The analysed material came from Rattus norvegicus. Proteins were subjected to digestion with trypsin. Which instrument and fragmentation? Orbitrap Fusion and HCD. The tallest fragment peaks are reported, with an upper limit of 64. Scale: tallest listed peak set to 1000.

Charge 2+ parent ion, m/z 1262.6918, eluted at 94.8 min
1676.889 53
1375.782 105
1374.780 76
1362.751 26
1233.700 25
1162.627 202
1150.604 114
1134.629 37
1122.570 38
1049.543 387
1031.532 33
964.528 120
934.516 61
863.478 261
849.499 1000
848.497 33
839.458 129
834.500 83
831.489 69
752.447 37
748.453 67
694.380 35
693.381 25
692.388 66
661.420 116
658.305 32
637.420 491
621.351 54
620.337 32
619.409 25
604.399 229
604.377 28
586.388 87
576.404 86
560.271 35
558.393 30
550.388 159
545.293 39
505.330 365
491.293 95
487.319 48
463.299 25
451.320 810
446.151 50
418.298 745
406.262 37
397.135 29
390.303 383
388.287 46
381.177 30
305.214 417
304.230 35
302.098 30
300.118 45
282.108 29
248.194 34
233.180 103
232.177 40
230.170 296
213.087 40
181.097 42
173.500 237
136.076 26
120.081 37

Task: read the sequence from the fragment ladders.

Given a precursor m/z of 1262.6918 and a charge of 2+, the neutral mass equals 2523.369 Da.

y-ion series, C-terminus onward, starting at 19.018 (water plus a proton):
y1 451.320: +432.302 = K(+304.21)
y2 550.388: +99.068 = V
y3 637.420: +87.032 = S
y4 752.447: +115.027 = D
y5 849.499: +97.052 = P
y6 964.528: +115.029 = D
y7 1150.604: +186.076 = W
y9 1362.751: +212.147 = perhaps L/I + V (order unknown)
What is left from the last y ion to MH+: 1161.63 = an unresolved gap

From the N-terminus, the b series, with one proton (1.007) as its origin:
b1 418.298: +417.291 = L/I with the terminal +304.21
b2 505.330: +87.032 = S
b3 604.399: +99.069 = V
b4 661.420: +57.021 = G
b5 748.453: +87.033 = S
b6 863.478: +115.025 = D
b7 934.516: +71.038 = A
b8 1049.543: +115.027 = D
b9 1162.627: +113.084 = L/I
b11 1374.780: +212.153 = perhaps L/I + V (order unknown)

Together the steps give (tmtpro)-LSVGSDADL[212.153 Da]WDPDSVK(tmtpro), with each open stretch written as its mass. I and L are not distinguished.

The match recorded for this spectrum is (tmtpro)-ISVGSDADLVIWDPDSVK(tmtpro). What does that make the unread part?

Gap 212.153 -> VI (212.152)
Total: 2523.372 Da calculated, 2523.369 Da from the precursor.

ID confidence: confident
Annotated peaks:
- 213.09: int(DP)
- 282.11: int(PDS-H2O)
- 300.12: int(PDS)
- 302.10: int(DAD)
- 305.21: intact tag
- 390.30: a1
- 418.30: b1
- 451.32: y1
- 487.32: b2-H2O
- 505.33: b2
- 550.39: y2
- 576.40: a3
- 586.39: b3-H2O
- 604.40: b3
- 619.41: y3-H2O
- 637.42: y3
- 661.42: b4
- 748.45: b5
- 752.45: y4
- 831.49: y5-H2O
- 849.50: y5
- 863.48: b6
- 934.52: b7
- 964.53: y6
- 1031.53: b8-H2O
- 1049.54: b8
- 1134.63: a9
- 1150.60: y7
- 1162.63: b9
- 1362.75: y9
- 1374.78: b11
- 1375.78: b11 M+1